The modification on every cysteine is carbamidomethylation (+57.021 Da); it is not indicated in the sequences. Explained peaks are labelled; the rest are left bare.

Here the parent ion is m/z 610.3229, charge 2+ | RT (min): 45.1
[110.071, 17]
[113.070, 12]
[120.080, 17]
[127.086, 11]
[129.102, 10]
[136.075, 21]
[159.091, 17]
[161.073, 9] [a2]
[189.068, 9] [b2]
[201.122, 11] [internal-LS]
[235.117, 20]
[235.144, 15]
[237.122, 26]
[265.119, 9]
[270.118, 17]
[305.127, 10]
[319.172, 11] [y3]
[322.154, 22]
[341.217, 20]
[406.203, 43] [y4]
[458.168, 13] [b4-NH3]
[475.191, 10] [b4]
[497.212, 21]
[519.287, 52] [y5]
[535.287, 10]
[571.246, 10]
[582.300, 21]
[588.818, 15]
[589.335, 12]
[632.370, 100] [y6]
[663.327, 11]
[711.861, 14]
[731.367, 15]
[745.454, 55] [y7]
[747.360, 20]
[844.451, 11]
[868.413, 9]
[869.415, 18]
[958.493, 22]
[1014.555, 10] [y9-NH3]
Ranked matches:
1. GMDK(carb)ILLSSGR | probable
Mods: carbamylation on K4
Chemical formula: C50H90N16O17S
Calculated monoisotopic mass: 1218.6391 Da
Error: -6.4 ppm
Share of listed intensity explained: 42%
Organism: Homo sapiens
Precursor neutral mass: 1218.631 Da

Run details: Source species: Homo sapiens. Conditions of this sample: material: colon biopsy tissue; clinical group: severe ulcerative colitis; treatment: none (no infliximab history). Enzyme: trypsin. Fragmentation: HCD; instrument: Orbitrap Exploris 480.